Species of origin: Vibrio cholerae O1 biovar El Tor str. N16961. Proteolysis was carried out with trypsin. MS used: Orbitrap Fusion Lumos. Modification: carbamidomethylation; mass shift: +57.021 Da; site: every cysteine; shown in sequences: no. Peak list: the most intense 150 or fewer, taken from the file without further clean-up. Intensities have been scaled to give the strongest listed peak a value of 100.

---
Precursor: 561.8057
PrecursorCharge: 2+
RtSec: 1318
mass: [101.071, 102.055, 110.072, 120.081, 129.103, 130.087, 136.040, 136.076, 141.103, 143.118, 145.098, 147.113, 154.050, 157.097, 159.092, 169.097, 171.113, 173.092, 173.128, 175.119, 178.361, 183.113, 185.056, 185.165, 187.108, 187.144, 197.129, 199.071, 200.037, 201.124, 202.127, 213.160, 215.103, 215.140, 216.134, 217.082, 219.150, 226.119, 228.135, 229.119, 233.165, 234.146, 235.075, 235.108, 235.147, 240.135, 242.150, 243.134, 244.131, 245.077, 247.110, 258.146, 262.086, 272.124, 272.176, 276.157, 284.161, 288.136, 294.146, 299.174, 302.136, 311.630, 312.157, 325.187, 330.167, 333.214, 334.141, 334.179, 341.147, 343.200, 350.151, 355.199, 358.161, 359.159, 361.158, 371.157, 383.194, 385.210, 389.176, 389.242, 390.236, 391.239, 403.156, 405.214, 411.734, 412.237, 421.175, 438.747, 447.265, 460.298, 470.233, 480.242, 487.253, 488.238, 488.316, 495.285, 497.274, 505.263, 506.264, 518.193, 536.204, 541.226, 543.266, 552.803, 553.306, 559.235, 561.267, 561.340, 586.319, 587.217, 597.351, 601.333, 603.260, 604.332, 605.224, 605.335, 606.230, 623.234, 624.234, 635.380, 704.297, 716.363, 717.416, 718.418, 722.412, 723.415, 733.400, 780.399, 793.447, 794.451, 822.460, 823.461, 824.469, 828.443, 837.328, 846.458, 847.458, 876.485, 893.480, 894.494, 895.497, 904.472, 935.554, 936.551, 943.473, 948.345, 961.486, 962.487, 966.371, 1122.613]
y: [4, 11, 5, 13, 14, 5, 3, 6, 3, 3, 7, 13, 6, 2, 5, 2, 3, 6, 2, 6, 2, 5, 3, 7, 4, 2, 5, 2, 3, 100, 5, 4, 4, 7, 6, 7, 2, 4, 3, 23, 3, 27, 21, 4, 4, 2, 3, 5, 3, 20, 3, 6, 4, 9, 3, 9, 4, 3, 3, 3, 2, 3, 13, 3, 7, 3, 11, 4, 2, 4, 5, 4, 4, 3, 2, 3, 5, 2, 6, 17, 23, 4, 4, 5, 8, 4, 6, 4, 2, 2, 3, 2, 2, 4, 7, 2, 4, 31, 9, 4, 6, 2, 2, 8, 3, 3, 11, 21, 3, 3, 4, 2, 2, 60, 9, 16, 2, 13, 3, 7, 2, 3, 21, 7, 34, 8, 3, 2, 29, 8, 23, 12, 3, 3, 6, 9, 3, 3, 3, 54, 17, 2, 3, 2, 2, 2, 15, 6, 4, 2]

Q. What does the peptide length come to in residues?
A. Residue count: 10.

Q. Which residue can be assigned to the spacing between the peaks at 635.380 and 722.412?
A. For a gap of 87.032, the match is serine (S), with residue mass 87.032.

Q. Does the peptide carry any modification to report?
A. None to report.

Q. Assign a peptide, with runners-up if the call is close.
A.
1) DLTASFVLEK | confident, 99%

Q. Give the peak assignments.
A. 201.124 -> a2, 894.494 -> y8, 722.412 -> y6, 793.447 -> y7, 229.119 -> b2, 895.497 -> y8 isotope, 389.242 -> y3, 129.103 -> y1-H2O, 147.113 -> y1, 120.081 -> imm F, 312.157 -> b3-H2O, 102.055 -> imm E, 276.157 -> y2, 723.415 -> y6 isotope, 794.451 -> y7 isotope, 552.803 -> p-H2O 2+, 635.380 -> y5, 488.316 -> y4, 330.167 -> b3, 258.146 -> y2-H2O, 130.087 -> y1-NH3, 405.214 -> internal ASFV, 383.194 -> b4-H2O, 202.127 -> a2 isotope, 438.747 -> y8-H2O 2+, 488.238 -> b5, 334.179 -> internal SFV, 876.485 -> y8-H2O, 470.233 -> b5-H2O, 553.306 -> p-H2O 2+ isotope, 716.363 -> b7-H2O, 447.265 -> internal SFVL, 1122.613 -> p, 495.285 -> y9-H2O 2+

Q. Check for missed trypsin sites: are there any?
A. No.